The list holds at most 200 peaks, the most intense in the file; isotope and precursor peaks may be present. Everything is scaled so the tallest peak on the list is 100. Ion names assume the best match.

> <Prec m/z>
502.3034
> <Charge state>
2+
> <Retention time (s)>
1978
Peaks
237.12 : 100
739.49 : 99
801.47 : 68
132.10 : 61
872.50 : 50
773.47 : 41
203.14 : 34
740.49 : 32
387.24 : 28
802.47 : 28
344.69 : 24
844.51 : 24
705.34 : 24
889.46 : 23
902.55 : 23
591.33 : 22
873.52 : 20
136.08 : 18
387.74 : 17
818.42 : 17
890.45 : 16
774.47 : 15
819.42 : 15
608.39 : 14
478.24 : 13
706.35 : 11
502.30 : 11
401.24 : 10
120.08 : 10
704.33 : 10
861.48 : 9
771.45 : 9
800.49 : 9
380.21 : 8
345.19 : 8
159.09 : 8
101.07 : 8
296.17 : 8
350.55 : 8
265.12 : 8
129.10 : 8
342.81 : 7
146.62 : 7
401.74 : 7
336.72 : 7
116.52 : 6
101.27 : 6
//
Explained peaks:
m/z 132.10: y1 +L
m/z 203.14: y2 +A
m/z 739.49: y7
m/z 902.55: y8 +Y
m/z 265.12: b2 +TY
m/z 478.24: b4 +GR
m/z 591.33: b5 +L
m/z 296.17: b5 2+
m/z 344.69: b6 2+ +P
m/z 801.47: b7 +L
m/z 401.24: b7 2+
m/z 872.50: b8 +A
m/z 237.12: a2
m/z 773.47: a7
m/z 502.30: prec 2+
m/z 136.08: Imm-Y
m/z 345.19: b6 2+ 13C
m/z 401.74: b7 2+ 13C
m/z 740.49: y7 13C
m/z 774.47: a7 13C
m/z 802.47: b7 13C
Sequences that fit:
1. TYGRLPLAL: 99%
Modified residues: none; Formula: C47H78N12O12; Monoisotopic mass: 1002.5862 Da; Precursor neutral mass: 1002.592 Da; Termini: one end was not made by the enzyme; Order not shown by the fragments: G3-R4

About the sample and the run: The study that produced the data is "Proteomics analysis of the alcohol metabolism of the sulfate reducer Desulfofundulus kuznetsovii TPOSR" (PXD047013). Origin (species): Desulfofundulus sp. TPOSR. Cleaved with trypsin. Instrument used: Orbitrap Exploris 480. Fragmentation used: HCD.